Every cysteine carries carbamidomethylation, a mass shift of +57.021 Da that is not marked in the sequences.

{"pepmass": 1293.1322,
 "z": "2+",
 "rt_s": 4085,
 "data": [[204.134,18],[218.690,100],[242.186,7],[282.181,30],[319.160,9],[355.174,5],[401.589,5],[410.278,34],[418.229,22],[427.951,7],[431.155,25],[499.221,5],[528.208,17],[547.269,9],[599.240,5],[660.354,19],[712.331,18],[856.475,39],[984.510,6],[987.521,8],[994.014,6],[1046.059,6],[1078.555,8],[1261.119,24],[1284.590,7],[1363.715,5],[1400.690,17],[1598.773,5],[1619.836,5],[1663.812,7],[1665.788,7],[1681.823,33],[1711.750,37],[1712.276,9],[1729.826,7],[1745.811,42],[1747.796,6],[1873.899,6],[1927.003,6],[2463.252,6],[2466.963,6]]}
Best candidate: DEWPALKPTM(+15.99)PMGQMPVLEVDGK
ID confidence: very strong
Close rivals: nothing close
Mods: oxidation on M10
Elemental formula: C114H181N27O35S3
Calculated mass: 2584.2376 Da
Cleavages seen: 13 of 22
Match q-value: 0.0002
From protein: Glutathione S-transferase S1 (GstS1, P41043)
Peak assignments: 204.13 = y2, 242.19 = int(LK), 282.18 = int(PAL), 319.16 = y3, 355.17 = int(WPA), 410.28 = int(PALK), 418.23 = y4, 431.16 = b3, 528.21 = b4, 547.27 = y5, 599.24 = b5, 660.35 = y6, 712.33 = b6, 856.48 = y8, 987.52 = y9, 994.01 = y18(2+), 1261.12 = precursor-CH4SO(2+), 1400.69 = y13, 1681.82 = y16-CH4SO, 1711.75 = b15-H2O, 1745.81 = y16, 1873.90 = y17

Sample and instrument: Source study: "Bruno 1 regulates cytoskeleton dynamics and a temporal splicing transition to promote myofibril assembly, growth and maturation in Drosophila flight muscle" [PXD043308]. The sample under study is from Drosophila melanogaster. Experimental condition: material: flight muscle. For digestion, trypsin was used. Acquired on Q Exactive HF with HCD.